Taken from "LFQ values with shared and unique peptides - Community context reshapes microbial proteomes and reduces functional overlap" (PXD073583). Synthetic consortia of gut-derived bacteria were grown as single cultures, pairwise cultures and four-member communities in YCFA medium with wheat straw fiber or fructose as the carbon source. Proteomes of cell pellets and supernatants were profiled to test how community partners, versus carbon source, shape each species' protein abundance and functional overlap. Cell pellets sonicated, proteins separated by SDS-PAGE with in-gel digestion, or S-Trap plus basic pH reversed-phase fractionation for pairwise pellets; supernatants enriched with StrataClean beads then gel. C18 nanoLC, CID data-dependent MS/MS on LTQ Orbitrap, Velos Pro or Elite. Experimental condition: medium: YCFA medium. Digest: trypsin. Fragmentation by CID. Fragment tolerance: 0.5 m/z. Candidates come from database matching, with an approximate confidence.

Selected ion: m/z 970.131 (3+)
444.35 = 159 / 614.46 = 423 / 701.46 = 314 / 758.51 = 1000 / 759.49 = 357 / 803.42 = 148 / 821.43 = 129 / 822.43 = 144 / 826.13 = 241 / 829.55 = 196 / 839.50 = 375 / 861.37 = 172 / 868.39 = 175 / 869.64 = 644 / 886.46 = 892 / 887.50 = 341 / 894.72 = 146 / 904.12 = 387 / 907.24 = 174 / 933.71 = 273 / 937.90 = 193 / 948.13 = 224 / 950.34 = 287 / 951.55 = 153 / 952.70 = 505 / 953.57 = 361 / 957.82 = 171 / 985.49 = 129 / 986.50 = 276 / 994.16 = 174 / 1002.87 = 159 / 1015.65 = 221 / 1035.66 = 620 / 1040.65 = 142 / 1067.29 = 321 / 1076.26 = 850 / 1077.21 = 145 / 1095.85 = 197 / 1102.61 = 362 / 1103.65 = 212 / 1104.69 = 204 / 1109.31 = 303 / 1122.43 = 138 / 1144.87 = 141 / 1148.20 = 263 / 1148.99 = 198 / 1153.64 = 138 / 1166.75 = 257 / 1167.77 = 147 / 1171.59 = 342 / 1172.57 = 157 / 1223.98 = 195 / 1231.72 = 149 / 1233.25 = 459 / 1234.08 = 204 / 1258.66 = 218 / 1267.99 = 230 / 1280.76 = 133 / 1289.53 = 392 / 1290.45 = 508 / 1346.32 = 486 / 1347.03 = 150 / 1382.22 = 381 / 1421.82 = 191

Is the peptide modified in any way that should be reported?
No, none to report.

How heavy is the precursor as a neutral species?
Taking the proton mass 1.00728 off the m/z and then multiplying by 3 gives 2907.371 Da.

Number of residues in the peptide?
28 residues.

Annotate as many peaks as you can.
444.35  y4
614.46  y6
701.46  y7
758.51  y8
829.55  y9
886.46  y10
1015.65  y11
1102.61  y12
1231.72  y13
826.13  y16 2+
869.64  y17 2+
933.71  y18 2+
1035.66  y20 2+
1109.31  y21 2+
1166.75  y22 2+
1267.99  y24 2+
986.50  b9
1171.59  b11
904.12  b16 2+
1040.65  b19 2+
1076.26  b20 2+
1148.20  b22 2+
1233.25  b24 2+
1289.53  b25 2+
1346.32  b26 2+
821.43  b8-H2O
1153.64  b11-H2O
1280.76  b25-H2O 2+
839.50  b15 2+ or b8
1258.66  b12 or y24-H2O 2+
759.49  y8 13C
887.50  y10 13C
1103.65  y12 13C
1172.57  b11 13C

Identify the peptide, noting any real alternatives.
ATTTTTDFFGQSYQQESEGAGSGIIIAK
Probability correct: 99%